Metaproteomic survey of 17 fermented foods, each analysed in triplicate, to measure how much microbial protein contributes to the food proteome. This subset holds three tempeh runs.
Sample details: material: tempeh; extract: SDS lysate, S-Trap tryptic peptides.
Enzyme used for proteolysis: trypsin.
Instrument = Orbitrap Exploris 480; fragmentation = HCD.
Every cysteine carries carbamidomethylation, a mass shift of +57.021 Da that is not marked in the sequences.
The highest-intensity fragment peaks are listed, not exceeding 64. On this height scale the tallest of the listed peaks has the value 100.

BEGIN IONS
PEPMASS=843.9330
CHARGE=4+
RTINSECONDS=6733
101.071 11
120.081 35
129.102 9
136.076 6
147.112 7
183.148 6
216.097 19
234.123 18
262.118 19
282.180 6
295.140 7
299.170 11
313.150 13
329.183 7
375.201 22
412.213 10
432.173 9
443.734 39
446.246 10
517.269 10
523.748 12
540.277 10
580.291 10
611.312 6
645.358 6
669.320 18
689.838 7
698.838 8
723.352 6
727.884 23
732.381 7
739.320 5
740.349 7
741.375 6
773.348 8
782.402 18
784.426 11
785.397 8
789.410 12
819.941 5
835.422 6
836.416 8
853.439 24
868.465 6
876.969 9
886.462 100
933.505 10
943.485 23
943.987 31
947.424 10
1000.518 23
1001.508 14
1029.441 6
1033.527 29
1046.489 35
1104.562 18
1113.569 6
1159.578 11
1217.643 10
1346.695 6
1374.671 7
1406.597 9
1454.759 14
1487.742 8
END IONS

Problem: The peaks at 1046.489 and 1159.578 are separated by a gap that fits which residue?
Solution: The observed gap, 113.089, agrees with the residue mass of leucine or isoleucine (L/I), 113.084.

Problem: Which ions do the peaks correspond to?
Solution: y1 (147.112); y6 (645.358); y7 (732.381); y8 (789.410); y9 (886.462); y9^2 (443.734); y10 (1033.527); y10^2 (517.269); y11 (1104.562); y12 (1217.643); y13 (1346.695); y18^2 (943.485); b2 (262.118); b3 (375.201); b4 (446.246); b9 (947.424); b10 (1046.489); b11 (1159.578); b13 (1374.671); b14 (1487.742); y1-H2O (129.102); y9-H2O (868.465); a2 (234.123); internal SQ (216.097); internal PSQ-H2O (295.140); internal QAV (299.170); internal PSQ (313.150); internal ISQ (329.183); internal PSQVQ (540.277); internal PSQVQE (669.320); immonium Q (101.071); immonium F (120.081); y18^2 M+1 (943.987)

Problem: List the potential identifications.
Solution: {"NFLAGSQDNVISQIPSQVQELAFPGSAQAVEK": 0.99}

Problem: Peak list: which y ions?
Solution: y1, y6, y7, y8, y9, y10, y11, y12, y13 and y18.

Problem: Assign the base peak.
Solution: m/z 886.462 = y9; the last 9 residues (PGSAQAVEK), charge 1+.

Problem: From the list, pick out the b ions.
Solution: b2, b3, b4, b9, b10, b11, b13 and b14.